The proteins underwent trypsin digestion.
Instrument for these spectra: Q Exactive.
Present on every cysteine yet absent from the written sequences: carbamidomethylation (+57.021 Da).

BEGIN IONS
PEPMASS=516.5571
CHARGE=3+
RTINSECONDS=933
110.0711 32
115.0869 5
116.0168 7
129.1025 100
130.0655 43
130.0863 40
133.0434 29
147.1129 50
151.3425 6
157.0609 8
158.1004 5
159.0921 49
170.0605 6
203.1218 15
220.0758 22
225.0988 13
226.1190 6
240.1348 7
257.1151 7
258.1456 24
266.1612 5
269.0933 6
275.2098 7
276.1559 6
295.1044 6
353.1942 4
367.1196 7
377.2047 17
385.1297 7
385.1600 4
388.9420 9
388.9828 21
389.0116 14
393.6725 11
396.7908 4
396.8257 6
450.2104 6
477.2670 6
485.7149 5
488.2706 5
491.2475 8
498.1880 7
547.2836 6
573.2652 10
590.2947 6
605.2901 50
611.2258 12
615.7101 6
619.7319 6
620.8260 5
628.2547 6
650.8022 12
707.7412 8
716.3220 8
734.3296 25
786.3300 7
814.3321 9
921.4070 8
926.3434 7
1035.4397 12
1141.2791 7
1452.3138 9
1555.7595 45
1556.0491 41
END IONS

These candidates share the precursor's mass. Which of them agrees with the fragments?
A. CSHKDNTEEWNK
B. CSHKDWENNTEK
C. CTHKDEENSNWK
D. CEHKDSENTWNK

B.

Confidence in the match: confident, 99%
Fragment ions: 110.0711 Imm-H; 129.1025 y1-H2O; 130.0863 y1-NH3; 133.0434 a1; 147.1129 y1; 159.0921 Imm-W; 220.0758 a2; 225.0988 int. SH; 257.1151 b4++; 258.1456 y2-H2O; 266.1612 int. HK; 276.1559 y2; 353.1942 int. SHK; 367.1196 b3-H2O; 377.2047 y3; 385.1297 b3; 491.2475 y4; 573.2652 y9-H2O++; 605.2901 y5; 611.2258 b5-NH3; 628.2547 b5; 650.8022 y10++; 716.3220 y6-H2O; 734.3296 y6; 814.3321 b6; 926.3434 b7-NH3; 1035.4397 y8